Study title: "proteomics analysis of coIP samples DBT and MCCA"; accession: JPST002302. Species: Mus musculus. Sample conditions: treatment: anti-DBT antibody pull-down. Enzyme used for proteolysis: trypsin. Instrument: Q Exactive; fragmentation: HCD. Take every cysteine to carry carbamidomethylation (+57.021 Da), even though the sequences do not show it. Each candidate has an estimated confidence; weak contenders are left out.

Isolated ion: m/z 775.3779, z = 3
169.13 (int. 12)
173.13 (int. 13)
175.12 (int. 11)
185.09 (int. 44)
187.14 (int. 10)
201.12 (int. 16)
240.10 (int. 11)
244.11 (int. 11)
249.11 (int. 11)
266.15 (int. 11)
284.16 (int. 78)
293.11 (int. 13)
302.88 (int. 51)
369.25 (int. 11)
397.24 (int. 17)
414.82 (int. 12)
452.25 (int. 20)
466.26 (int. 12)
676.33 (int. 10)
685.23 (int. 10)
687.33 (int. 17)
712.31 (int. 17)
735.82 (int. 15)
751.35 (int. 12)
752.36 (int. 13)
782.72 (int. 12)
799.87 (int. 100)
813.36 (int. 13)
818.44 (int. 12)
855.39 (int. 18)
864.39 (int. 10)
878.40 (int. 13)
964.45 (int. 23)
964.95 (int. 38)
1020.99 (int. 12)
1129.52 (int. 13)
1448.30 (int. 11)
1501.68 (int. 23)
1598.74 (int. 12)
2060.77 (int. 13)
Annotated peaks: y4 452.25 | y10 1129.52 | y14 1501.68 | y14 2+ 751.35 | y15 +P 1598.74 | y15 2+ 799.87 | y16 2+ +E 864.39 | y18 2+ +SI 964.45 | y19 2+ +I 1020.99 | b2 +SP 185.09 | b3 +V 284.16 | b4 +I 397.24 | y16-H2O 2+ 855.39 | b3-H2O 266.15 | b5-H2O 466.26 | a4 369.25 | int. IS-CO 173.13 | int. IS 201.12 | y18 2+ M+1 964.95
Proposed sequence: SPVISIEPPSSTVQQGQDASFK, carrying a sodium ion in place of a proton (+21.982 Da) at an undetermined site
Estimated probability: 0.40
Alternative assignments: something else - 0.60
Measured neutral mass: 2323.112 Da